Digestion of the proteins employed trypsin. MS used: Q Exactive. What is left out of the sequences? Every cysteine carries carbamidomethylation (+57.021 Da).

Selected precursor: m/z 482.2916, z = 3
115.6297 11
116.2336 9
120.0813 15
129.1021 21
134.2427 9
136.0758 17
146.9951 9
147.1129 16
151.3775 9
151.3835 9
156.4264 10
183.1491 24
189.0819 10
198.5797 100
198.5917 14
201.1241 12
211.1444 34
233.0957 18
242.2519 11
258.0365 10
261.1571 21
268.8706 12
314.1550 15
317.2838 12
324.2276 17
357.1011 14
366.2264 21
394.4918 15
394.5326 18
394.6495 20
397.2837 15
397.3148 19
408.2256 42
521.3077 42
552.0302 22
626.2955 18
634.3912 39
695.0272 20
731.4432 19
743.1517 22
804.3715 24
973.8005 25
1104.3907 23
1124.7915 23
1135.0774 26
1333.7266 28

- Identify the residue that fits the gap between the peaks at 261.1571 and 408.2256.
  The spacing comes out at 147.0685. That corresponds to phenylalanine (F), residue mass 147.0684.

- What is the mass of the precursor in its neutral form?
  1443.853 Da = 3 × (m/z − 1.00728).

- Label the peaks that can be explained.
  120.0813 (immonium F); 129.1021 (y1-H2O); 147.1129 (y1); 201.1241 (b2); 261.1571 (y2); 314.1550 (b3-H2O); 324.2276 (internal-PLL); 366.2264 (y6^2); 408.2256 (y3); 521.3077 (y4); 634.3912 (y5); 731.4432 (y6)

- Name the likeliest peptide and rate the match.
  VTMLLGVPLLFNK
Assignment confidence: near certain

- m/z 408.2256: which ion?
  m/z 408.2256 is labelled y3, which refers to the last 3 residues (FNK), charge 1+.

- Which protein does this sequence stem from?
  AMP-binding enzyme (TPHV1_30059, A0A0B7GU23, Treponema phagedenis), residues 270 to 282; it is shared, with other genes numbering 1.

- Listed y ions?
  y1, y2, y3, y4, y5 and y6.